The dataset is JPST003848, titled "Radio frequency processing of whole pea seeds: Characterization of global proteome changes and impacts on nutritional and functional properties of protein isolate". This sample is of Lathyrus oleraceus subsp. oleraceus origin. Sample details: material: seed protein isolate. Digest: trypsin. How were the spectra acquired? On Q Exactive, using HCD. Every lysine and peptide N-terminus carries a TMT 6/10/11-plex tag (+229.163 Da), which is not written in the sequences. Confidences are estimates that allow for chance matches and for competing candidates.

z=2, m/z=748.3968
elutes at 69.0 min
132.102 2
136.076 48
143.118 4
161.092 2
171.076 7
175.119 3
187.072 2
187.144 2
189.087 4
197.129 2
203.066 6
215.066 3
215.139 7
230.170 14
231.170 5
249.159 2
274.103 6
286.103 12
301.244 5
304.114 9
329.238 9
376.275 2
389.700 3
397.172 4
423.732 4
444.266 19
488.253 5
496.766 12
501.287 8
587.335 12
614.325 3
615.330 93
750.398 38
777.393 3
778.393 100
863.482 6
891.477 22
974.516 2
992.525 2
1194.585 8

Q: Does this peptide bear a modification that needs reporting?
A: No modification to report.

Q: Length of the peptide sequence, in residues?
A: A total of 12 residues.

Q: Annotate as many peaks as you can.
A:
ion	m/z
y(1)	132.102
y(2)	231.170
b(1)	329.238
b(2)	444.266
b(3)	501.287
b(4)	615.330
b(5)	778.393
b(6)	891.477
b(7)	992.525
b(9)	1194.585
b(7)-H2O	974.516
a(1)	301.244
a(4)	587.335
a(5)	750.398
a(6)	863.482
internal TS-CO	161.092
internal TS-H2O	171.076
internal DA	187.072
internal IT-CO	187.144
internal TS	189.087
internal IT-H2O	197.129
internal SD	203.066
internal IT	215.139
internal SDA	274.103
internal TSD-H2O	286.103
internal TSD	304.114
immonium Y	136.076
intact tag	230.170

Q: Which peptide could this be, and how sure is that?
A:
1. VDGNYITSDAVI: 0.99

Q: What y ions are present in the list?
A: y1 and y2.

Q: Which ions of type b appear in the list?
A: b1, b2, b3, b4, b5, b6, b7 and b9.

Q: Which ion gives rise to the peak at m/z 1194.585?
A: The ion at m/z 1194.585 is b(9), corresponding to the first 9 residues (VDGNYITSD), charge 1+.

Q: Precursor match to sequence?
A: The error is +1.4 ppm relative to the theoretical m/z of 748.3957.